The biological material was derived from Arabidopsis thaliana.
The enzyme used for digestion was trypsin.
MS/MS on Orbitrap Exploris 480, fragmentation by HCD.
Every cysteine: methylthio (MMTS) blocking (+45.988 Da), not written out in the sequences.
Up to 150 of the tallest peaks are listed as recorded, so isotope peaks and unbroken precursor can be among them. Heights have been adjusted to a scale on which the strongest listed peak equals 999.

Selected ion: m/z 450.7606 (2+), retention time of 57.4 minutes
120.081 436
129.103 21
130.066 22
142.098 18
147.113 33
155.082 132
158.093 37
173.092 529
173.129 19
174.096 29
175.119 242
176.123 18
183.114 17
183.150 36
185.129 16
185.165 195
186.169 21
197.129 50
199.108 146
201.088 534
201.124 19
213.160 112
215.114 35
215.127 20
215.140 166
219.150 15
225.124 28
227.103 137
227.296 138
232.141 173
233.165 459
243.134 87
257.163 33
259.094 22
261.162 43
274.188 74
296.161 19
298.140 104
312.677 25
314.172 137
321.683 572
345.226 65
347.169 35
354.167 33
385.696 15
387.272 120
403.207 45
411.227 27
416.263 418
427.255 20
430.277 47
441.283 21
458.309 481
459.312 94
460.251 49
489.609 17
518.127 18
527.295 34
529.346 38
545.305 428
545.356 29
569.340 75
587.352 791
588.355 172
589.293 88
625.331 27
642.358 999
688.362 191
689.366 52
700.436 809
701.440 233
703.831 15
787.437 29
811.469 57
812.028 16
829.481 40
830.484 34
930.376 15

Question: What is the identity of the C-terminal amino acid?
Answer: Arginine, symbol R.

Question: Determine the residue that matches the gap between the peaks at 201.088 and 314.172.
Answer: A residue mass of 113.084, that of leucine or isoleucine (L/I), matches the observed gap of 113.084.

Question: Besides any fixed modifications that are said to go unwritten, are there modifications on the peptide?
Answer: No modifications to list.

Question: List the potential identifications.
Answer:
1. AEIEALVR (prob. 99%)

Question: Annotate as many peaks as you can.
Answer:
- y(1)-NH3, 158.093
- a(2), 173.092
- a(2) isotope, 174.096
- y(1), 175.119
- y(1) isotope, 176.123
- int(AL), 185.129
- int(LV-CO), 185.165
- int(LV-CO) isotope, 186.169
- b(2), 201.088
- int(LV), 213.160
- int(EI-CO), 215.140
- int(EI-H2O), 225.124
- int(EI), 243.134
- y(2)-NH3, 257.163
- y(2), 274.188
- b(3)-H2O, 296.161
- b(3), 314.172
- y(3), 387.272
- int(IEAL), 427.255
- y(4)-NH3, 441.283
- y(4), 458.309
- y(4) isotope, 459.312
- y(5)-H2O, 569.340
- y(5), 587.352
- y(5) isotope, 588.355
- y(6), 700.436
- y(6) isotope, 701.440
- y(7)-H2O, 811.469
- y(7), 829.481
- y(7) isotope, 830.484

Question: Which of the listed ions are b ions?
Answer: b2 and b3.

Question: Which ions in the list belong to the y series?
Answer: y1, y2, y3, y4, y5, y6 and y7.

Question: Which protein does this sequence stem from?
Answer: UDP-glycosyltransferase 72E1 (UGT72E1, Q94A84), residues 422 to 429; number of other genes with the same peptide: 3.